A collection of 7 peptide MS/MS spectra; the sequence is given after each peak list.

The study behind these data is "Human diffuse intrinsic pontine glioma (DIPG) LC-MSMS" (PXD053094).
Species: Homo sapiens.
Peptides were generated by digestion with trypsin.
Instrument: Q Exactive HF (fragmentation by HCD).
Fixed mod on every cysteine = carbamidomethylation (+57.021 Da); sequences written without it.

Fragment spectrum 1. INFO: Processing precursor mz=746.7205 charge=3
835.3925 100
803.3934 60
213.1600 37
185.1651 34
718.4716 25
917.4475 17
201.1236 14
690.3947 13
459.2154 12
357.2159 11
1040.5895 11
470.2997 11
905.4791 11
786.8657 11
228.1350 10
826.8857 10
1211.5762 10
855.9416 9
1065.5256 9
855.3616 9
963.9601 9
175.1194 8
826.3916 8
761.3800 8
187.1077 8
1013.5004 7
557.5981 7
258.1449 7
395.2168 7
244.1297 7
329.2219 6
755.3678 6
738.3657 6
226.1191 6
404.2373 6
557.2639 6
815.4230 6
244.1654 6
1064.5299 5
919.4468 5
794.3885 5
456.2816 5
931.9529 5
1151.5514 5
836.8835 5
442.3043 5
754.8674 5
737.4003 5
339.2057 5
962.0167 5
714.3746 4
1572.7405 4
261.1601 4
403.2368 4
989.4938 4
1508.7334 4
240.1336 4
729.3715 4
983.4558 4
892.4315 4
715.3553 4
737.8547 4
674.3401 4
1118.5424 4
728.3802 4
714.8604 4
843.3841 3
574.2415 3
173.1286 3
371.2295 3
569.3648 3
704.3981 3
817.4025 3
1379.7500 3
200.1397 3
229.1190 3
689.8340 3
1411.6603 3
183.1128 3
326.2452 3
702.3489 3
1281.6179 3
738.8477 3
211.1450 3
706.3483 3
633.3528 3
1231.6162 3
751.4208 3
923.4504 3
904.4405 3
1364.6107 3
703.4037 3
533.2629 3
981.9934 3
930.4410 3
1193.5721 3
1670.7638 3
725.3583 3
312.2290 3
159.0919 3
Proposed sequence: VLVSGLPPSGSWQDLKDHM[+15.9949]R
Match probability: 0.99
Molecular formula: C98H156N28O30S; Monoisotopic mass: 2237.1263 Da
Peaks accounted for:
m/z 159.0919: immonium W
m/z 175.1194: y1
m/z 185.1651: a2
m/z 213.1600: b2
m/z 226.1191: internal VSG-H2O
m/z 240.1336: internal SGL-H2O
m/z 244.1297: internal VSG
m/z 258.1449: internal SGL
m/z 312.2290: b3
m/z 357.2159: internal DLK
m/z 395.2168: y3-CH4SO
m/z 456.2816: b5
m/z 459.2154: y3
m/z 569.3648: b6
m/z 574.2415: y4
m/z 751.4208: y6-CH4SO
m/z 754.8674: y13-CH4SO^2+
m/z 755.3678: y13-CH4SO^2+ M+1
m/z 786.8657: y13^2+
m/z 803.3934: y14-CH4SO^2+
m/z 815.4230: y6
m/z 826.3916: y14-H2O^2+
m/z 826.8857: y14-NH3^2+
m/z 835.3925: y14^2+
m/z 930.4410: y7
m/z 963.9601: y17^2+
m/z 1013.5004: y18^2+
m/z 1508.7334: y13-CH4SO
m/z 1572.7405: y13

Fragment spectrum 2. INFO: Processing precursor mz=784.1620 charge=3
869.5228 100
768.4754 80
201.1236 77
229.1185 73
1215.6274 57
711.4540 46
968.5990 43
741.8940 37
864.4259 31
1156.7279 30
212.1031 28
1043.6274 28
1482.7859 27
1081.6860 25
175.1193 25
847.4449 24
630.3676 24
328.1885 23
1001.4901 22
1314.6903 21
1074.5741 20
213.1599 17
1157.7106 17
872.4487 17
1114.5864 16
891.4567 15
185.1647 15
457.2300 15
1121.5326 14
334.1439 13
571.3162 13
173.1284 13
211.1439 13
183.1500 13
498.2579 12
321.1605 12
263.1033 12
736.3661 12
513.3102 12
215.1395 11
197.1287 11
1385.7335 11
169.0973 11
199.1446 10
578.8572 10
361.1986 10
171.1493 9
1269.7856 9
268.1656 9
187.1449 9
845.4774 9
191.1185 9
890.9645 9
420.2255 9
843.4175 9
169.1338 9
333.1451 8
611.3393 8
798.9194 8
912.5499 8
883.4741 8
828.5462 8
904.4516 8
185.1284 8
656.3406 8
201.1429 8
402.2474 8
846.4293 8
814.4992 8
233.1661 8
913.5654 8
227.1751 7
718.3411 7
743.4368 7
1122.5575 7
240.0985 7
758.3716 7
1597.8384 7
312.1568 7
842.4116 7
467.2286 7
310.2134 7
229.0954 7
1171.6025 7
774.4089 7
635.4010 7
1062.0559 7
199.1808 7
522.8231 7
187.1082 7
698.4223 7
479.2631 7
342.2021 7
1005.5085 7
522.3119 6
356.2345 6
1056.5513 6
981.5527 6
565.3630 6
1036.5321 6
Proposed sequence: VVFLKQLASGLLLVTGPLVLNR
Match probability: 0.99
Molecular formula: C111H192N28O27; Monoisotopic mass: 2349.4512 Da
Peaks accounted for:
m/z 171.1493: a2
m/z 175.1193: y1
m/z 199.1446: b2
m/z 268.1656: internal GPL
m/z 310.2134: internal PLV
m/z 356.2345: y6^2+
m/z 402.2474: y3
m/z 513.3102: b10-H2O^2+
m/z 522.3119: b10^2+
m/z 578.8572: b11^2+
m/z 635.4010: b12^2+
m/z 698.4223: b6-NH3
m/z 711.4540: y6
m/z 768.4754: y7
m/z 828.5462: b7
m/z 869.5228: y8
m/z 968.5990: y9
m/z 1043.6274: b10
m/z 1081.6860: y10
m/z 1156.7279: b11
m/z 1269.7856: b12

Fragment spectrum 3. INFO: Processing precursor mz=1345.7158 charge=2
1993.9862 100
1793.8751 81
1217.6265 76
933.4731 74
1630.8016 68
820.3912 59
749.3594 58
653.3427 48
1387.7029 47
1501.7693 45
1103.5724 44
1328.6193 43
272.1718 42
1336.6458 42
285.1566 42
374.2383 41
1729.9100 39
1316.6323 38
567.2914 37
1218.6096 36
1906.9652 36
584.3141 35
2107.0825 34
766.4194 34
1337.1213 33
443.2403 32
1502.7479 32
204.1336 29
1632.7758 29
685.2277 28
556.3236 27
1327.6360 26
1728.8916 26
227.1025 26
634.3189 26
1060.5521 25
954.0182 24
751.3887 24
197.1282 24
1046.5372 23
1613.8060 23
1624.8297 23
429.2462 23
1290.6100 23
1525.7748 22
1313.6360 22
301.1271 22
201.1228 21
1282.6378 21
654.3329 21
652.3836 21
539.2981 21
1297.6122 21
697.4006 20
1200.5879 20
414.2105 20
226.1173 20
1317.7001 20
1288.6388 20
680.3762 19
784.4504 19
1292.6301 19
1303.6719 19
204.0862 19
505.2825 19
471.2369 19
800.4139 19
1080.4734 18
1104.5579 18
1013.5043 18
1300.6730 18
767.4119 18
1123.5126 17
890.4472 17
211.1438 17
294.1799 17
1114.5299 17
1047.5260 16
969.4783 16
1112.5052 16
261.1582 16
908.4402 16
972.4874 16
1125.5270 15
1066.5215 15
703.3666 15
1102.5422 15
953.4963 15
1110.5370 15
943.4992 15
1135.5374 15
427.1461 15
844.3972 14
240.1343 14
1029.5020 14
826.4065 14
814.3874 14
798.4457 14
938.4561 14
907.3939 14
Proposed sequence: GLNWLISLYENGINGILADEMGLGK
Match probability: 0.90
Molecular formula: C121H192N30O37S; Monoisotopic mass: 2689.3785 Da
Peaks accounted for:
m/z 201.1228: internal IS
m/z 204.1336: y2
m/z 285.1566: b3
m/z 301.1271: internal NW
m/z 374.2383: y4
m/z 443.2403: a4
m/z 471.2369: b4
m/z 505.2825: y5
m/z 556.3236: a5
m/z 567.2914: b5-NH3
m/z 584.3141: b5
m/z 634.3189: y6
m/z 680.3762: b6-NH3
m/z 697.4006: b6
m/z 749.3594: y7
m/z 751.3887: y15^2+
m/z 766.4194: b7-H2O
m/z 767.4119: b7-NH3
m/z 784.4504: b7
m/z 820.3912: y8
m/z 933.4731: y9
m/z 1046.5372: y10
m/z 1103.5724: y11
m/z 1200.5879: y12-NH3
m/z 1217.6265: y12
m/z 1303.6719: b11
m/z 1387.7029: y14
m/z 1501.7693: y15
m/z 1613.8060: y16-NH3
m/z 1630.8016: y16
m/z 1793.8751: y17
m/z 1906.9652: y18
m/z 1993.9862: y19
m/z 2107.0825: y20

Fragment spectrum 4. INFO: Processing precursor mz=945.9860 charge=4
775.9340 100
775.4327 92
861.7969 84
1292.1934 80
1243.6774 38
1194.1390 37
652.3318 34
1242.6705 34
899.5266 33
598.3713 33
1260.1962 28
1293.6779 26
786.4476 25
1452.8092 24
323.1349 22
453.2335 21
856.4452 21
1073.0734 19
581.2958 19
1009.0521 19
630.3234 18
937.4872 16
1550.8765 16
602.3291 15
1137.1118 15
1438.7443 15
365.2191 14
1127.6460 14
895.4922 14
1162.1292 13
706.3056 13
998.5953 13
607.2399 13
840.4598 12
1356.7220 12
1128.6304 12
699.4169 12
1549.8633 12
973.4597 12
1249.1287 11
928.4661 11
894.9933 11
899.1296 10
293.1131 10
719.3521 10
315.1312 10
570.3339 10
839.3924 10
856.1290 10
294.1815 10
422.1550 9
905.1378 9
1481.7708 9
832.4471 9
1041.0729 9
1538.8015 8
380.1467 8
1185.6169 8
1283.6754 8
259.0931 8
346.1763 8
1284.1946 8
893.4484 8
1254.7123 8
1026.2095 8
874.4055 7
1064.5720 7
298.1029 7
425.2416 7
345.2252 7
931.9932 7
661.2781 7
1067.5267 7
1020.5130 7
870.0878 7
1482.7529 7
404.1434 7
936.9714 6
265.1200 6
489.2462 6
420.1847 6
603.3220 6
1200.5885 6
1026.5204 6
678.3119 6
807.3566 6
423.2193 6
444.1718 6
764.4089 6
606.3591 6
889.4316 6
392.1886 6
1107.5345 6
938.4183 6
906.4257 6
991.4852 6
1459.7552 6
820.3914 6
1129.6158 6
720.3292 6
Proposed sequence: GQEEYVLSYEPVNQQEVNYTRPVIILGPM[+15.9949]KDR
Match probability: 0.99
Molecular formula: C167H262N44O54S; Monoisotopic mass: 3779.8829 Da
Peaks accounted for:
m/z 298.1029: b3-NH3
m/z 315.1312: b3
m/z 380.1467: internal SYE
m/z 404.1434: internal EEY-H2O
m/z 422.1550: internal EEY
m/z 444.1718: b4
m/z 570.3339: y10-H2O^2+
m/z 607.2399: b5
m/z 678.3119: a6
m/z 706.3056: b6
m/z 719.3521: y6
m/z 832.4471: y7
m/z 861.7969: y22^3+
m/z 894.9933: y15^2+
m/z 895.4922: y15^2+ M+1
m/z 906.4257: b8
m/z 1009.0521: y17^2+
m/z 1064.5720: y18-NH3^2+
m/z 1073.0734: y18^2+
m/z 1137.1118: y19^2+
m/z 1162.1292: y20-CH4SO^2+
m/z 1185.6169: y20-NH3^2+
m/z 1194.1390: y20^2+
m/z 1243.6774: y21^2+
m/z 1254.7123: y11
m/z 1260.1962: y22-CH4SO^2+
m/z 1283.6754: y22-NH3^2+
m/z 1292.1934: y22^2+
m/z 1356.7220: y23^2+
m/z 1481.7708: y25^2+

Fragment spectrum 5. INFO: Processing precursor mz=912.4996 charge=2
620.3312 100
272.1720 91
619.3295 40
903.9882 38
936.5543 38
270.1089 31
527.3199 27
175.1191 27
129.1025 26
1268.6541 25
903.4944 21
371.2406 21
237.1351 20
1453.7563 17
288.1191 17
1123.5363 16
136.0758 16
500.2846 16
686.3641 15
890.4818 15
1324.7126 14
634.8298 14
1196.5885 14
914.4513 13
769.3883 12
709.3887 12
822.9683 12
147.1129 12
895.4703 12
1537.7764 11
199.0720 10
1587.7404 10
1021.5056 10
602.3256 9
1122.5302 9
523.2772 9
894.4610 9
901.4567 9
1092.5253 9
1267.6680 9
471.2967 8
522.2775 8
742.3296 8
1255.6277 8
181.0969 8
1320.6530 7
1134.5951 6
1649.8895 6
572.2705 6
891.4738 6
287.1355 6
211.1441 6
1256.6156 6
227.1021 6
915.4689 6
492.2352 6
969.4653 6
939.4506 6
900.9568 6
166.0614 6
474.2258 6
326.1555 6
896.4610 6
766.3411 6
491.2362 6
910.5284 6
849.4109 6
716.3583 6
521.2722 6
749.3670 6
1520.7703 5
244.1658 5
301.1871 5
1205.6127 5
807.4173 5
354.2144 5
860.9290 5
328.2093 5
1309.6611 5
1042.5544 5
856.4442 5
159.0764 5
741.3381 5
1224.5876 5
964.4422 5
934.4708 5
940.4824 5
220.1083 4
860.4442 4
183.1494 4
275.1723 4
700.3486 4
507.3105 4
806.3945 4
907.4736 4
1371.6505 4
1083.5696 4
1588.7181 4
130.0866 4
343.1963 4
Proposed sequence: LPLEVTTRPSTEEPVR
Match probability: 0.90
Molecular formula: C79H134N22O27; Monoisotopic mass: 1822.9789 Da
Peaks accounted for:
m/z 175.1191: y1
m/z 183.1494: a2
m/z 211.1441: b2
m/z 354.2144: y3-NH3
m/z 371.2406: y3
m/z 500.2846: y4
m/z 686.3641: y12^2+
m/z 903.4944: p-H2O^2+
m/z 903.9882: p-NH3^2+
m/z 910.5284: b8
m/z 914.4513: y8
m/z 1255.6277: y11-NH3
m/z 1324.7126: b12
m/z 1453.7563: b13
m/z 1649.8895: b15

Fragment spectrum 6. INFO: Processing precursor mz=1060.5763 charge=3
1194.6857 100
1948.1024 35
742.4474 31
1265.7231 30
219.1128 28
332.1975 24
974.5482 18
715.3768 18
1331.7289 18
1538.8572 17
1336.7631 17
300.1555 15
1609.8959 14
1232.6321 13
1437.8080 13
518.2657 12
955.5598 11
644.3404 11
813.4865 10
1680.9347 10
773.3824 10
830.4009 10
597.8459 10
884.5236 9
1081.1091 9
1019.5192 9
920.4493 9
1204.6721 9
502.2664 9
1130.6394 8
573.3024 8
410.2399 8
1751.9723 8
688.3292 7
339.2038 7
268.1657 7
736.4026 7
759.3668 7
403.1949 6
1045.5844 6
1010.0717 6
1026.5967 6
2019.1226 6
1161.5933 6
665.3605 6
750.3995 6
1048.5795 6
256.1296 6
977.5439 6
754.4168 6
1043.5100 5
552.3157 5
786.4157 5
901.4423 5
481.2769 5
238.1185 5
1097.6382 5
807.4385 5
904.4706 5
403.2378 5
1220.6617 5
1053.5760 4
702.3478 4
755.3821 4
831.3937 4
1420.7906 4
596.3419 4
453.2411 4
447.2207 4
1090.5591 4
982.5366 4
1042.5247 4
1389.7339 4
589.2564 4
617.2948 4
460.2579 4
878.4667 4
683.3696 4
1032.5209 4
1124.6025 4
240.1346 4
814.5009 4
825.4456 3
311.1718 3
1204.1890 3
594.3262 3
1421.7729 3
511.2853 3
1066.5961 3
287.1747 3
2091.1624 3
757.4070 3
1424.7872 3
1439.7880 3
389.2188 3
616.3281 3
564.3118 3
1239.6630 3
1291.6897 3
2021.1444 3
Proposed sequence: AFLADPSAFVAAAPVAAATTAAPAAAAAPAKVEAK
Match probability: 0.99
Molecular formula: C145H231N37O43; Monoisotopic mass: 3178.7026 Da
Peaks accounted for:
m/z 219.1128: b2
m/z 238.1185: internal PSA-H2O
m/z 240.1346: internal AAP
m/z 256.1296: internal PSA
m/z 268.1657: internal APV
m/z 300.1555: internal LAD
m/z 311.1718: internal AAAP
m/z 332.1975: b3
m/z 339.2038: internal AAPV
m/z 389.2188: internal AFVA
m/z 403.2378: b4
m/z 410.2399: internal PVAAA
m/z 502.2664: internal PSAFV
m/z 511.2853: internal PVAAAT
m/z 518.2657: b5
m/z 573.3024: internal PSAFVA
m/z 596.3419: internal PAKVEA
m/z 597.8459: y13^2+
m/z 702.3478: b7
m/z 742.4474: y7
m/z 755.3821: b8-H2O
m/z 773.3824: b8
m/z 813.4865: y8
m/z 884.5236: y9
m/z 920.4493: b9
m/z 955.5598: y10
m/z 974.5482: y22^2+
m/z 1010.0717: y23^2+
m/z 1019.5192: b10
m/z 1026.5967: y11
m/z 1045.5844: y24^2+
m/z 1081.1091: y25^2+
m/z 1090.5591: b11
m/z 1097.6382: y12
m/z 1130.6394: y26^2+
m/z 1161.5933: b12
m/z 1194.6857: y13
m/z 1232.6321: b13
m/z 1265.7231: y14
m/z 1331.7289: y30^2+
m/z 1336.7631: y15
m/z 1420.7906: y16-NH3
m/z 1437.8080: y16
m/z 1538.8572: y17
m/z 1609.8959: y18
m/z 1680.9347: y19
m/z 1751.9723: y20
m/z 1948.1024: y22
m/z 2019.1226: y23

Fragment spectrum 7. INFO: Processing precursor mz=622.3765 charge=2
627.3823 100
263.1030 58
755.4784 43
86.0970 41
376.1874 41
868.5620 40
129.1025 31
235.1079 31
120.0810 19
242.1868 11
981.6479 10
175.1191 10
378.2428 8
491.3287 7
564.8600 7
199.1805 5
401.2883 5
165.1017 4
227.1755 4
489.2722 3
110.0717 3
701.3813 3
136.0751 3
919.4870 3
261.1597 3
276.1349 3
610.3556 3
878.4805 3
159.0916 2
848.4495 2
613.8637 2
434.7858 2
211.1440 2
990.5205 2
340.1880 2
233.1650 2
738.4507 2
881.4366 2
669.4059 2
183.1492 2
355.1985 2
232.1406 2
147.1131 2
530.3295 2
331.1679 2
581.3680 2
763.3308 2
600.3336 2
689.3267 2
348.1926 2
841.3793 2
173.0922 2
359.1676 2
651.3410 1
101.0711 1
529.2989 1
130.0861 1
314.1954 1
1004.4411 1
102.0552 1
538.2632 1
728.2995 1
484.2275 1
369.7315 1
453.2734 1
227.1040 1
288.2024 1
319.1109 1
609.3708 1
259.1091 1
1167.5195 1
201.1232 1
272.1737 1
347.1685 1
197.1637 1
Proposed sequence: DFLLKPELLR
Match probability: 0.99
Molecular formula: C59H98N14O15; Monoisotopic mass: 1242.7336 Da
Peaks accounted for:
m/z 86.0970: immonium L/I
m/z 102.0552: immonium E
m/z 120.0810: immonium F
m/z 175.1191: y1
m/z 199.1805: internal LL-CO
m/z 227.1040: internal PE
m/z 227.1755: internal LL
m/z 233.1650: internal FL-CO
m/z 235.1079: a2
m/z 242.1868: internal LK
m/z 261.1597: internal FL
m/z 263.1030: b2
m/z 288.2024: y2
m/z 314.1954: y5^2+
m/z 340.1880: internal PEL
m/z 348.1926: a3
m/z 355.1985: internal KPE
m/z 369.7315: y6-NH3^2+
m/z 376.1874: b3
m/z 378.2428: y6^2+
m/z 401.2883: y3
m/z 434.7858: y7^2+
m/z 453.2734: internal PELL
m/z 489.2722: b4
m/z 491.3287: y8^2+
m/z 530.3295: y4
m/z 564.8600: y9^2+
m/z 609.3708: y5-H2O
m/z 610.3556: y5-NH3
m/z 613.8637: p-NH3^2+
m/z 627.3823: y5
m/z 738.4507: y6-NH3
m/z 755.4784: y6
m/z 868.5620: y7
m/z 981.6479: y8